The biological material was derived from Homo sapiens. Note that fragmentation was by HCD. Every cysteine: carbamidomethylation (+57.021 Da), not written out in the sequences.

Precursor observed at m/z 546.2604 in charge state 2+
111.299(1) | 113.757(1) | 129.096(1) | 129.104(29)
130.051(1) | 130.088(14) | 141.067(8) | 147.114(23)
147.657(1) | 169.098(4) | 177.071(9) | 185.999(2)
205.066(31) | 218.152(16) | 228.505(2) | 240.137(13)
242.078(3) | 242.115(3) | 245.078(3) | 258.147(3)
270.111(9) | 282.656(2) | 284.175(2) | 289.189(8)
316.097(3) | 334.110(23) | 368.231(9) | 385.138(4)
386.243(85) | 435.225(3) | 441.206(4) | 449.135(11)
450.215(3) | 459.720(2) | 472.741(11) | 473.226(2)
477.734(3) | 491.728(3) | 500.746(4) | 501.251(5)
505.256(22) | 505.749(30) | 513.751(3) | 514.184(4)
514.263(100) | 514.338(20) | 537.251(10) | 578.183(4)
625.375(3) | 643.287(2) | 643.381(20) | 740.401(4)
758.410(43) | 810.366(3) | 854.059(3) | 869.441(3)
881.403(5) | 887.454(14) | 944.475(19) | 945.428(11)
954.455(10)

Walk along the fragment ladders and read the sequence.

Precursor m/z 546.2604 at 2+ works out to 1090.506 Da neutral mass.

Take water plus a proton (19.018) as the start and read the y series from the C-terminus:
y1 147.114: +128.096 = K
y2 218.152: +71.038 = A
y3 289.189: +71.037 = A
y4 386.243: +97.054 = P
y5 514.338: +128.095 = K
y6 643.381: +129.043 = E
y7 758.410: +115.029 = D
y8 887.454: +129.044 = E
y9 944.475: +57.021 = G
What is left from the last y ion to MH+: 147.04 = M(+15.99)

b series | from N-terminus | start H+ (1.007):
b2 205.066: +204.059 = perhaps G + M(+15.99) (order unknown)
b3 334.110: +129.044 = E
b4 449.135: +115.025 = D
b5 578.183: +129.048 = E

The matched sequence, M(+15.99)GEDEKPAAK, has a theoretical mass of 1090.496 Da.

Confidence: firm
Fragment annotation: 147.114 y1 | 218.152 y2 | 289.189 y3 | 386.243 y4 | 514.338 y5 | 643.381 y6 | 758.410 y7 | 887.454 y8 | 944.475 y9 | 472.741 y9++ | 205.066 b2 | 334.110 b3 | 449.135 b4 | 578.183 b5 | 129.104 y1-H2O | 130.088 y1-NH3 | 368.231 y4-H2O | 625.375 y6-H2O | 740.401 y7-H2O | 869.441 y8-H2O | 435.225 y8-H2O++ | 141.067 b2-CH4SO | 270.111 b3-CH4SO | 316.097 b3-H2O | 385.138 b4-CH4SO | 514.184 b5-CH4SO | 810.366 b8-CH4SO | 881.403 b9-CH4SO | 177.071 a2 | 514.263 parent-CH4SO++ | 537.251 parent-H2O++ | 169.098 int. PA | 240.137 int. PAA | 245.078 int. ED | 258.147 int. EK